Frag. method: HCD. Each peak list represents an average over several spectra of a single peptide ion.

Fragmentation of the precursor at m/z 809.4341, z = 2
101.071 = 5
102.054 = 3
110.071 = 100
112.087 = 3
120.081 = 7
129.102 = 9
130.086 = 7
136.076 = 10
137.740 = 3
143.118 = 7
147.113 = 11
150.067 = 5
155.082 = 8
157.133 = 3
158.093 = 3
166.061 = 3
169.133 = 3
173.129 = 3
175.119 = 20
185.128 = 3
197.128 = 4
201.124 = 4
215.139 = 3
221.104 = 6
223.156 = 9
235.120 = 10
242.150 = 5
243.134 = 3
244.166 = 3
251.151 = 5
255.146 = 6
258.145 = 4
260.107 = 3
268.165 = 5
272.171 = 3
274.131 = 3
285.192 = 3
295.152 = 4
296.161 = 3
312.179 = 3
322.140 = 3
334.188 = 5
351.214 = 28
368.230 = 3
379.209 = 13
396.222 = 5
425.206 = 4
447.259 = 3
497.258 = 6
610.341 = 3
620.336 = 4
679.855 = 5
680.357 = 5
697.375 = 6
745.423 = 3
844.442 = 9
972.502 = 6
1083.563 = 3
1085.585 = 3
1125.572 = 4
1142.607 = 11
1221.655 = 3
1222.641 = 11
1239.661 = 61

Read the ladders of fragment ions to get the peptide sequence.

From precursor m/z 809.4341 and charge 2+, the neutral mass comes to 1616.854 Da.

y series, read from the C-terminus, beginning at water plus a proton (19.018):
y1 175.119: +156.101 = R
y2 312.179: +137.060 = H
y4 497.258: +185.079 = a gap consistent with A + N, or G + Q
y5 610.341: +113.083 = L/I
y6 697.375: +87.034 = S
y7 844.442: +147.067 = F
y8 972.502: +128.060 = Q
y9 1085.585: +113.083 = L/I
y10 1142.607: +57.022 = G
y11 1239.661: +97.054 = P
The last y ion falls 378.20 short of MH+, which corresponds to a gap of unknown composition

b series | from N-terminus | start H+ (1.007):
b ion 242.150: +241.143 = a gap consistent with L/I + Q
b ion 379.209: +137.059 = H

These singly charged ions give only part of the sequence: [241.143 Da]HPGLQFSL[185.079 Da]HR. Read L as L or I.

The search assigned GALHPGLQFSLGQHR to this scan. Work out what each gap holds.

241.143 = GAL (calculated 241.143)
185.079 = GQ (calculated 185.080)
Total: 1616.854 Da calculated, 1616.854 Da from the precursor.

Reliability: 99%
Fragment annotation: 101.071: a2, 110.071: Imm-H, 112.087: Imm-R-NH3, 120.081: Imm-F, 155.082: int(PG), 157.133: int(AL-CO), 158.093: y1-NH3, 173.129: int(SL-CO), 175.119: y1, 185.128: int(AL), 201.124: int(SL), 223.156: int(LH-CO), 235.120: int(HP), 242.150: b3, 251.151: int(LH), 258.145: int(SLG), 268.165: int(PGL), 295.152: y2-NH3, 312.179: y2, 351.214: a4, 379.209: b4, 396.222: int(PGLQ), 497.258: y4, 610.341: y5, 620.336: y11^2, 679.855: y12-H2O^2, 680.357: y12-H2O^2 M+1, 697.375: y6, 844.442: y7, 972.502: y8, 1085.585: y9, 1125.572: y10-NH3, 1142.607: y10, 1221.655: y11-H2O, 1222.641: y11-NH3, 1239.661: y11